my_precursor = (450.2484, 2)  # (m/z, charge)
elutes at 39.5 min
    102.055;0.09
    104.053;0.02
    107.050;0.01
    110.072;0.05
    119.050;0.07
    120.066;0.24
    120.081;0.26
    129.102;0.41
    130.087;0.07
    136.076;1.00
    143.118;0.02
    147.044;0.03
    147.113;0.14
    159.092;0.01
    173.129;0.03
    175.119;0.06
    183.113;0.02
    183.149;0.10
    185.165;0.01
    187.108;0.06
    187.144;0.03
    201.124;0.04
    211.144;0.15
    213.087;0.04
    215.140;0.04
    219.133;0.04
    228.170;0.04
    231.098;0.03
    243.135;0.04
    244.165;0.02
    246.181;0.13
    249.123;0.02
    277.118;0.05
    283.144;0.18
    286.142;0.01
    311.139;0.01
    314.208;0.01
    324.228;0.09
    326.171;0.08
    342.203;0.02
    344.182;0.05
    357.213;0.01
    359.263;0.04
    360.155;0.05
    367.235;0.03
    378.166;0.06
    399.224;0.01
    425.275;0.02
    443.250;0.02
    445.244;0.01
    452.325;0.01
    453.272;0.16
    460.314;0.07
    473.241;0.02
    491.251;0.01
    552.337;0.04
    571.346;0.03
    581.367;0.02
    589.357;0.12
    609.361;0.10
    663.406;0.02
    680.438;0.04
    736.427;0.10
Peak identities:
102.055	imm. E
120.081	imm. F
129.102	y1-H2O+
130.087	y1-NH3+
136.076	imm. Y
147.113	y1+
187.144	TL-CO internal
213.087	ET-H2O internal
215.140	TL internal
228.170	y2-H2O+
231.098	ET internal
246.181	y2+
249.123	FE-CO internal
277.118	FE internal
283.144	a2+
311.139	b2+
314.208	TLV internal
326.171	ETL-H2O internal
344.182	ETL internal
359.263	y3+
360.155	FET-H2O internal
378.166	FET internal
443.250	ETLV internal
460.314	y4+
491.251	FETL internal
571.346	y5-H2O+
589.357	y5+
736.427	y6+
Assignment: YFETLVK, 99%
Calculated mass: 898.4800 Da; Precursor mass error: +2.5 ppm; Explained intensity: 66%; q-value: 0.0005; Measured neutral mass: 898.482 Da; Order not fixed by the main ion series: none

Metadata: For digestion, trypsin was used. Data were collected with HCD fragmentation on Q Exactive HF.